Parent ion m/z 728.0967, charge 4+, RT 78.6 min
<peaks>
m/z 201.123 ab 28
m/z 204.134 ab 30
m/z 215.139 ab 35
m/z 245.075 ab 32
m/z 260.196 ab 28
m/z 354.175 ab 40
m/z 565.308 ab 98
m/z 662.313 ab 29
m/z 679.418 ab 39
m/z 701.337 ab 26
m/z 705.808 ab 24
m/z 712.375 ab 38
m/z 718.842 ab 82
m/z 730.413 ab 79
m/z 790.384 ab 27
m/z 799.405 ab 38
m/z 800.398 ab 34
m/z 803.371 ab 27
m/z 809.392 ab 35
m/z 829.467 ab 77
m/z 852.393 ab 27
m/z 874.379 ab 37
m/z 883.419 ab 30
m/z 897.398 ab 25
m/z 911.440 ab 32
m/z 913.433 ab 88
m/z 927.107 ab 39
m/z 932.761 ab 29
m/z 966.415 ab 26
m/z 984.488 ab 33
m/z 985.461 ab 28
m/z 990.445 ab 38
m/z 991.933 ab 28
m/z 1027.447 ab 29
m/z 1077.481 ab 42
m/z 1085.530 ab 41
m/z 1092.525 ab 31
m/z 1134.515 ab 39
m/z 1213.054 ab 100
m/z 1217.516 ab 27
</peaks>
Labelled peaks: 354.18 b4-18, 565.31 y4, 712.38 y5, 799.41 y6, 932.76 y25^3+, 984.49 y8, 990.45 b19-17^2+, 1077.48 y18^2+, 1085.53 y9, 1213.05 y21^2+
Possible identities:
1. LGNSIGTLTAHDRDEEN(+0.98)TANSFLNYR	85%
Mass error: -0.4 ppm; Bonds covered: 8 of 25; Protein: Cadherin-17 (CDH17, Q12864); Position in protein: 355-380; Stretches of unproven order: G2-I5, G6-L8, T9-N17, A19-N20, L23-R26

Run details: This sample is of Homo sapiens origin. Conditions of this sample: material: colon mucosal biopsy (sigmoid colon); clinical group: healthy; treatment: RNAlater; time: 0 min before stabilization; method: label-free nanoLC-MS/MS, Q Exactive Plus, positive HCD. enzyme=trypsin. Fragmentation: HCD.